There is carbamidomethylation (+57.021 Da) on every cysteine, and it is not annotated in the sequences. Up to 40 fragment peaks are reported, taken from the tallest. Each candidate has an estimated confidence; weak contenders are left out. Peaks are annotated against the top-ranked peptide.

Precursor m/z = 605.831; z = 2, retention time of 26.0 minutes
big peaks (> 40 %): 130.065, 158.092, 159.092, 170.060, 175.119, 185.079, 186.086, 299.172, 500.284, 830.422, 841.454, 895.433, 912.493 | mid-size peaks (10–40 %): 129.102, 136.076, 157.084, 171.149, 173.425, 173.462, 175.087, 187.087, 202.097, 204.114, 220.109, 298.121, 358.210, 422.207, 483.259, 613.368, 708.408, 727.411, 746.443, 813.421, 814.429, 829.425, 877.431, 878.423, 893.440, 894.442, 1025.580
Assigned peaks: 175.119 y1 | 500.284 y4 | 613.368 y5 | 727.411 y6 | 841.454 y7 | 912.493 y8 | 1025.580 y9 | 186.086 b2 | 299.172 b3 | 483.259 y4-NH3 | 158.092 a2
Suggested sequence: NALANNIPIDR (prob. 99%)
Formula: C51H87N17O17
Monoisotopic mass: 1209.6466 Da
Share of listed intensity explained: 38%
Protein: Putative alanine racemase (HMPREF0397_1525, D5RE90)
Observed mass: 1209.647 Da
Stretches of unproven order: N1-A2, P8-D10

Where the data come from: Species of origin: Fusobacterium nucleatum subsp. nucleatum ATCC 23726. Proteins were cut into peptides with trypsin. Data were collected with HCD fragmentation on Orbitrap Fusion.